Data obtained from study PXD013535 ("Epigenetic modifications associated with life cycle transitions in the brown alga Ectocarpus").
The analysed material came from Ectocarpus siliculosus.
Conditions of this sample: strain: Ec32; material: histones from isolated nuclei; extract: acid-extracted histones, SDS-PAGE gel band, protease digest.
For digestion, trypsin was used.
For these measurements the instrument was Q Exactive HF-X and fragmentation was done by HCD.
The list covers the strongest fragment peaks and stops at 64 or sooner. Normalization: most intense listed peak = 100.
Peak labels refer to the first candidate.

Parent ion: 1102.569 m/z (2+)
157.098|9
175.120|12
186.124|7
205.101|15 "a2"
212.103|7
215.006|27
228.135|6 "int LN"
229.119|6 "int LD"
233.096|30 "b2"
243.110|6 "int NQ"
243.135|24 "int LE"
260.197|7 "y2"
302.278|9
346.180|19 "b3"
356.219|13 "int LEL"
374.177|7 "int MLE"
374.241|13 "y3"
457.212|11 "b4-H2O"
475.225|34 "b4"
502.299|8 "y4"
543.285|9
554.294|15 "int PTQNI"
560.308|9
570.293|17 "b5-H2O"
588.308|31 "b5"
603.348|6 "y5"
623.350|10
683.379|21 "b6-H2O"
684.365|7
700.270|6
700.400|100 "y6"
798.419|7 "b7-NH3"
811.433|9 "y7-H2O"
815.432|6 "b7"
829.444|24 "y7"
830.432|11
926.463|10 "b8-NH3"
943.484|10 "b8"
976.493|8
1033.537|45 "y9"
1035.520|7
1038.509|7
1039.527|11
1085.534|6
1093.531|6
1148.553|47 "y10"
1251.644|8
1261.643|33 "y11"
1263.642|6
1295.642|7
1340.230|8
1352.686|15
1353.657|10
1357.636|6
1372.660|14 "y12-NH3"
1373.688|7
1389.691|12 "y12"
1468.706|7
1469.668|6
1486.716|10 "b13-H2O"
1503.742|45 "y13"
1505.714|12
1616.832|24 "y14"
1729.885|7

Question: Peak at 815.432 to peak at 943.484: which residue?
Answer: A residue mass of 128.059, that of glutamine (Q), matches the observed gap of 128.052.

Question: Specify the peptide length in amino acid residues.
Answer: 19 amino acid residues.

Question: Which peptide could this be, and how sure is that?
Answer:
- TMLELLNQLDGFEPTQNIK, probability 99%

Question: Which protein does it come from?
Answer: AAA+ ATPase domain-containing protein (Esi_0031_0072, D8LKV9), residues 264 to 282.